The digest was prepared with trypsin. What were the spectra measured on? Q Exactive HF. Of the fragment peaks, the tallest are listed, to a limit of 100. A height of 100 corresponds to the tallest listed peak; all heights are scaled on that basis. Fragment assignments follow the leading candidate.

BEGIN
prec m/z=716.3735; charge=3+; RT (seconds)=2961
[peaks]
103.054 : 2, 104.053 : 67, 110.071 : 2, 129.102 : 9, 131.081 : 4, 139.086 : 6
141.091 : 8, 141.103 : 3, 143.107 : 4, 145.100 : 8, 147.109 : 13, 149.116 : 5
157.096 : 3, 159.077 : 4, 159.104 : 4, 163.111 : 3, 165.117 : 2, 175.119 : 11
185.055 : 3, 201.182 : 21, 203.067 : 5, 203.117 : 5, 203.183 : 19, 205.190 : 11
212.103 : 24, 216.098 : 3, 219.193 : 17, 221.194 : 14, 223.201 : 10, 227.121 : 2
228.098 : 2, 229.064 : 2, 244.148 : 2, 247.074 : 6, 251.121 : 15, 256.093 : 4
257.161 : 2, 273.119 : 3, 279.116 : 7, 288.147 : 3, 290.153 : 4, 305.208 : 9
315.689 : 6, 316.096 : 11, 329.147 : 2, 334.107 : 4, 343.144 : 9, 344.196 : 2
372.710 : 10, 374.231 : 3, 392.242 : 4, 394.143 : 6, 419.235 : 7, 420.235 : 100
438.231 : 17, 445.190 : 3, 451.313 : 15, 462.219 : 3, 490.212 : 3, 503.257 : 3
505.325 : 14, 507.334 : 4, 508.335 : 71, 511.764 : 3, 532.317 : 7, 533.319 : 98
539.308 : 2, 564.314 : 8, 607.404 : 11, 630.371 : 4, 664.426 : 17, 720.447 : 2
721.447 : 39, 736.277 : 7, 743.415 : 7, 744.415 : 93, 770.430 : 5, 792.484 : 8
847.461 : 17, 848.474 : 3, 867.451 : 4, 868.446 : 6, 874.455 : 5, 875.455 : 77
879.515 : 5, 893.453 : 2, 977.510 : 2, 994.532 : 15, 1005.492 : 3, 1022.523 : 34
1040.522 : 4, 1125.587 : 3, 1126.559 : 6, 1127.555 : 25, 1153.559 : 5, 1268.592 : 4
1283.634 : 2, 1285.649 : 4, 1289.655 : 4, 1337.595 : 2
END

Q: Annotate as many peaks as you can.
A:
mz,ion
104.05,imm(M)
129.10,internal-GV-CO
131.08,internal-SA-CO
157.10,internal-GV
159.08,internal-SA
185.06,internal-DS-H2O
203.07,internal-DS
212.10,internal-PN
216.10,internal-SAG
247.07,internal-MD
251.12,internal-MF-CO
273.12,internal-SAGG
279.12,internal-MF
305.21,tag ion
316.10,internal-MDS-H2O
334.11,internal-MDS
343.14,internal-PNM
392.24,a1
394.14,internal-FMD
420.24,b1
451.31,y1
490.21,internal-PNMF
505.33,a2
508.34,y2
533.32,b2
607.40,y3
630.37,b3
664.43,y4
721.45,y5
736.28,internal-PNMFMD
744.42,b4
792.48,y6
847.46,a5
875.46,b5
879.52,y7
977.51,y8-NH3
994.53,y8
1005.49,b6-NH3
1022.52,b6
1125.59,y9
1153.56,b7
1268.59,b8
1337.60,b9-H2O

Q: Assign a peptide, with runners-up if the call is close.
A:
#1 [+304.2054]-DIPNMFMDSAGGVGK[+304.2054] (99%)

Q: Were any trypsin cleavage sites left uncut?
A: There are none.

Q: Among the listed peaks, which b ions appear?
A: b1, b2, b3, b4, b5, b6, b7 and b8.

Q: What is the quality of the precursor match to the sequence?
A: Calculation gives m/z 716.3743, hence an error of -1.2 ppm.

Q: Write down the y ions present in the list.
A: y1, y2, y3, y4, y5, y6, y7, y8 and y9.